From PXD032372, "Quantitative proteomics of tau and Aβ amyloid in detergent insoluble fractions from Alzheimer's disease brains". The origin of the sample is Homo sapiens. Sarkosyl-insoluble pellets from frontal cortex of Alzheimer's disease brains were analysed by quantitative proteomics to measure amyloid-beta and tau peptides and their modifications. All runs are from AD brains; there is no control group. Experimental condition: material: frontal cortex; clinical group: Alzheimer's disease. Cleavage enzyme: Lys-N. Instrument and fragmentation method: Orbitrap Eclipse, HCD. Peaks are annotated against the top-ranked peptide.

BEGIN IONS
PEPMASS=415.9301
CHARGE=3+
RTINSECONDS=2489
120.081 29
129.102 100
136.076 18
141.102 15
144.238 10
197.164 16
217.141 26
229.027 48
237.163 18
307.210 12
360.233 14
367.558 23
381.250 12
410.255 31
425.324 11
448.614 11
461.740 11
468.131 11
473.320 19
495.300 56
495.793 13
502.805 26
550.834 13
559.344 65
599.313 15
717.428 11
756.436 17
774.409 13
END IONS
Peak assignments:
imm F 120.081
y(1)-H2O 129.102
y(4)(2+) 237.163
y(3) 360.233
parent-NH3(3+) 410.255
y(4) 473.320
y(8)(2+) 502.805
y(9)-NH3(2+) 550.834
y(9)(2+) 559.344
b(6)-NH3 756.436
Best candidate: KIRIFDLGRK, 0.90
Theoretical neutral mass: 1244.7717 Da
Precursor error: -2.6 ppm
Matched intensity: 50%
Bonds covered: 4 of 9
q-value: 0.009
Neutral mass: 1244.768 Da